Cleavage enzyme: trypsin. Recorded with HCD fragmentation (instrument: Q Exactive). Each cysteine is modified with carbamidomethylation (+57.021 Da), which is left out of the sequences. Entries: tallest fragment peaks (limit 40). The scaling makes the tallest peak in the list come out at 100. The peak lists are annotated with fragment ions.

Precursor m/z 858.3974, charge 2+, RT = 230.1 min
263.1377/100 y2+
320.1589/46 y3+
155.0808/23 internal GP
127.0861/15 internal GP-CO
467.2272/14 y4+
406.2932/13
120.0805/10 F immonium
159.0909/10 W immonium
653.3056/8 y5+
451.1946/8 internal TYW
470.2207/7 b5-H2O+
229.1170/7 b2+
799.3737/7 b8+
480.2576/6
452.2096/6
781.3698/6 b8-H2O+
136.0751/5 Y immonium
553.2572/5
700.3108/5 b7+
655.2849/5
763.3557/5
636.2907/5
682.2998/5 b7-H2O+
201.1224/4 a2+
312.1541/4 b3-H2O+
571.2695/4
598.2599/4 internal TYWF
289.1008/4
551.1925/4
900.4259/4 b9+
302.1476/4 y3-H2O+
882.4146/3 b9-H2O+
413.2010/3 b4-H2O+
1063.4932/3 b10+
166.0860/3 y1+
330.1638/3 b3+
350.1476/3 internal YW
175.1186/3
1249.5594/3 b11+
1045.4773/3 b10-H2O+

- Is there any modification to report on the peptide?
  The answer is no.

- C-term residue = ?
  Phenylalanine (F).

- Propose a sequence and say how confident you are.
  VETTGPDVTYWFGPF
Confidence: almost certain
Alternative assignments: none found

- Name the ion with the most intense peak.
  The ion at m/z 263.1377 is y2+, corresponding to the last 2 residues (PF), charge 1+.

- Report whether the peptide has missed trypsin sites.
  No missed sites.

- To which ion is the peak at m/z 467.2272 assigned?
  At m/z 467.2272: y4+, corresponding to the last 4 residues (FGPF), charge 1+.